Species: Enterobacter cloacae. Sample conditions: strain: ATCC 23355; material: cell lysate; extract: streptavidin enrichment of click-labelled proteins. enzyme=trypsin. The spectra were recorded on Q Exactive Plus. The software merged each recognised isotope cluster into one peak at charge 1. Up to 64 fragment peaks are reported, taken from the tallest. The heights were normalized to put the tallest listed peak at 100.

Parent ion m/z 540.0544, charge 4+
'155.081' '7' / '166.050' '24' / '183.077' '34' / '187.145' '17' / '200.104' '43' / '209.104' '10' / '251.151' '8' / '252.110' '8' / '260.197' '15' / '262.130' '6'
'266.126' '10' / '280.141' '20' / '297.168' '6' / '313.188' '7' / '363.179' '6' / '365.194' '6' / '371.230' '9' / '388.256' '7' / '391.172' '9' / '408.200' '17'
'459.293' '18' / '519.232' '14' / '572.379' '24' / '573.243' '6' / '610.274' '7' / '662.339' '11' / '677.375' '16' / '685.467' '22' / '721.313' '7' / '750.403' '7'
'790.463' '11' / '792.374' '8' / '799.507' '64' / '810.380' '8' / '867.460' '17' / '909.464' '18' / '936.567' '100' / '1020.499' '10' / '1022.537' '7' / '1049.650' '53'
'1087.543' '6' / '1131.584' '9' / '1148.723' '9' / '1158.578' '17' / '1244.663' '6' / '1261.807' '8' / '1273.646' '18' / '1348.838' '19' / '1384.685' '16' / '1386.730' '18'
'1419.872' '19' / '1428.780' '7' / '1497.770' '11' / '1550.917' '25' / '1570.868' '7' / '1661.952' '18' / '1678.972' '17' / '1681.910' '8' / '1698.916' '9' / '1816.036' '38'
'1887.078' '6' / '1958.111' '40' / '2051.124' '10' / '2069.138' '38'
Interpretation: AQAAHQMASLVLHNILAQIK
Chance of being right: 99%
PTMs: none | Theoretical neutral mass: 2156.1888 Da | Precursor error: -0.2 ppm | Share of listed intensity explained: 68% | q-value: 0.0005 | From protein: NAD(P)/FAD-dependent oxidoreductase (HWQ14_18750, A0A7H8ULK2) | Protein's organism: Enterobacter cloacae
Identified fragments:
ion	m/z
b2-17	183.08
b2	200.10
AH internal	209.10
LH internal	251.15
HN internal	252.11
y2	260.20
HQ internal	266.13
AAH internal	280.14
LAQ internal	313.19
LHN internal	365.19
y3-17	371.23
y3	388.26
QAAH internal	408.20
y4	459.29
y5	572.38
y6	685.47
b7-17	721.31
y7	799.51
y8	936.57
y9	1049.65
y10	1148.72
y11	1261.81
y12	1348.84
y13	1419.87
y14	1550.92
y15-17	1661.95
y15	1678.97
b16	1698.92
y16	1816.04
y17	1887.08
y18	1958.11
y19-17	2069.14